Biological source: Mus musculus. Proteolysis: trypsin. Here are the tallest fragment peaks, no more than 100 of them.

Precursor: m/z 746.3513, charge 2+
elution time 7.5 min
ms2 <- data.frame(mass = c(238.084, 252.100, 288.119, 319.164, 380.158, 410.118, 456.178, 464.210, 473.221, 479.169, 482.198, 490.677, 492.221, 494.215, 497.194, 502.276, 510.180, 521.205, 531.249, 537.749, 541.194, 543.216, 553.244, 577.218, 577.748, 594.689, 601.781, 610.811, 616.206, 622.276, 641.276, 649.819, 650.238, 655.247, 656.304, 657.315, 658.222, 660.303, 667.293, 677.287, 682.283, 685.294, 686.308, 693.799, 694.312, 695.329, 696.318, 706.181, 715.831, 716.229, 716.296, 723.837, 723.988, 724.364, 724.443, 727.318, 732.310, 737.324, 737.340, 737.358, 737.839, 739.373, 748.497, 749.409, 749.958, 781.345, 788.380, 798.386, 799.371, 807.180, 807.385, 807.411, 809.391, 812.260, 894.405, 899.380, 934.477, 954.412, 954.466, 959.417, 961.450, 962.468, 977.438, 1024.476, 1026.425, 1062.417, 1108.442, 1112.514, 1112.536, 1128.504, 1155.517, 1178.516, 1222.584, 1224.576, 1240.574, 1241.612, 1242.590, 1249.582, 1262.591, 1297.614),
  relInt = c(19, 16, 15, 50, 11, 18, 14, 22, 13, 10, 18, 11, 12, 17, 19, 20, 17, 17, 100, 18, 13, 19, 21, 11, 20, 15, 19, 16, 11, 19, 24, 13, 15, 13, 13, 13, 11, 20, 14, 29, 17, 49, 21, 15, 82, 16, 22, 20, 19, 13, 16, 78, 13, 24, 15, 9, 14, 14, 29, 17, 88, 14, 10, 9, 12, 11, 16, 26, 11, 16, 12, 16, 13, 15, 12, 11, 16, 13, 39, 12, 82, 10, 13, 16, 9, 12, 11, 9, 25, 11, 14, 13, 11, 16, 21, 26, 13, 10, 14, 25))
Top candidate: (+57.02)-HGQGTFIYPDGSR [0.55] or H(+57.02)GQGTFIYPDGSR [0.20]
Too few site-determining ions to place the modification firmly.
Assignments for the first candidate: b5-NH3 521.205, y5 531.249, b6-H2O 667.293, y6-NH3 677.287, b6 685.294, y6 694.312, parent-H2O(2+) 737.340, parent-NH3(2+) 737.839, b7 798.386, y8 954.466, b8 961.450, y10 1112.536, b10-H2O 1155.517, y11-H2O 1222.584, y12 1297.614